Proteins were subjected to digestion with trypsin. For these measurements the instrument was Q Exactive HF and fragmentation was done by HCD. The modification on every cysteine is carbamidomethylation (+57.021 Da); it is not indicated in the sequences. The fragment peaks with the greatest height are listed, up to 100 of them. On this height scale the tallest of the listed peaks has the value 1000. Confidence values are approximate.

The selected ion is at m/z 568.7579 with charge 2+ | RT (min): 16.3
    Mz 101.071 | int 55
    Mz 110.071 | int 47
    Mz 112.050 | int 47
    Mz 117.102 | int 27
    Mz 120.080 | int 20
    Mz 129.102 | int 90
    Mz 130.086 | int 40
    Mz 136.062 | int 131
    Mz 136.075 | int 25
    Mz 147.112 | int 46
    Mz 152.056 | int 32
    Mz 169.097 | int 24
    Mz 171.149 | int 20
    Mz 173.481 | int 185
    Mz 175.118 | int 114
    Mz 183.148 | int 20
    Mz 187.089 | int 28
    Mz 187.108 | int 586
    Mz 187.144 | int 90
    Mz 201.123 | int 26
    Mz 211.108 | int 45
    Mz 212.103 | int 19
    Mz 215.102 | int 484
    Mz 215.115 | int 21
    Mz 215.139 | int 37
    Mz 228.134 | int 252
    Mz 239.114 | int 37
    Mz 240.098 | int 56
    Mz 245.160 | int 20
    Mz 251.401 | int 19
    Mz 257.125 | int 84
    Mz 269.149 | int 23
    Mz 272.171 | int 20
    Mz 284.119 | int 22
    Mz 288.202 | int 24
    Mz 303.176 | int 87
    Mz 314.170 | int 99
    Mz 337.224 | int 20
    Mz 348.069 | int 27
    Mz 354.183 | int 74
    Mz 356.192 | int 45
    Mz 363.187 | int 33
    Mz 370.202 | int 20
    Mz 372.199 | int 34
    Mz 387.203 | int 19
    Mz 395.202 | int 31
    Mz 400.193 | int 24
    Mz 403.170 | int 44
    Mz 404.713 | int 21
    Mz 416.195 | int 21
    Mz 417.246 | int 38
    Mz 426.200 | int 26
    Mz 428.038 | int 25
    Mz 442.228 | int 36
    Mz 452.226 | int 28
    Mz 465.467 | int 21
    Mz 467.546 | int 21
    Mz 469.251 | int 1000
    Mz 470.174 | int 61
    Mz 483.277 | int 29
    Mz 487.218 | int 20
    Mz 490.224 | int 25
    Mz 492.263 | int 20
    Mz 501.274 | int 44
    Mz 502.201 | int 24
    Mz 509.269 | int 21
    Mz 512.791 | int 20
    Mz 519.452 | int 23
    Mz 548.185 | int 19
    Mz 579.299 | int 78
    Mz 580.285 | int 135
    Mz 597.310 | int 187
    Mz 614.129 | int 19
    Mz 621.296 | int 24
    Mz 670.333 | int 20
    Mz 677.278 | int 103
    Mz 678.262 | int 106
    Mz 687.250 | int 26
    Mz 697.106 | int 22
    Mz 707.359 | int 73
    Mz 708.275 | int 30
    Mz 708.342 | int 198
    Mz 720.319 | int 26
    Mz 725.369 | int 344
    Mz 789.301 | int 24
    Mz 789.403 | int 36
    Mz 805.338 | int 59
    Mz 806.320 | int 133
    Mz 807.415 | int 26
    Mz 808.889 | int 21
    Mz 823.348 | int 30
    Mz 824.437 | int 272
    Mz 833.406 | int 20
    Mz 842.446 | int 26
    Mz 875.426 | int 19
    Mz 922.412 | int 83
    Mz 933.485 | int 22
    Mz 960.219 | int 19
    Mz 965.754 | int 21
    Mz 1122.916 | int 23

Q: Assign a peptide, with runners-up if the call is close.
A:
* DVVQQPS(ph)QR | 99%

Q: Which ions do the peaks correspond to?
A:
- imm. Q, 101.071
- y1, 175.118
- a2, 187.108
- b2, 215.102
- VQ internal, 228.134
- QQ internal, 257.125
- y4++, 284.119
- y2, 303.176
- b3, 314.170
- VQQ internal, 356.192
- y6-H3PO4++, 363.187
- y3-H3PO4, 372.199
- y6-H2O++, 403.170
- b4, 442.228
- y4-H3PO4, 469.251
- y3, 470.174
- y5-H3PO4, 597.310
- y5-H2O, 677.278
- y5-NH3, 678.262
- y6-H3PO4, 725.369
- y6-H2O, 805.338
- y6-NH3, 806.320
- y6, 823.348
- y7-H3PO4, 824.437
- y7, 922.412

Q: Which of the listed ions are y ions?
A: y1, y2, y3, y4, y6 and y7.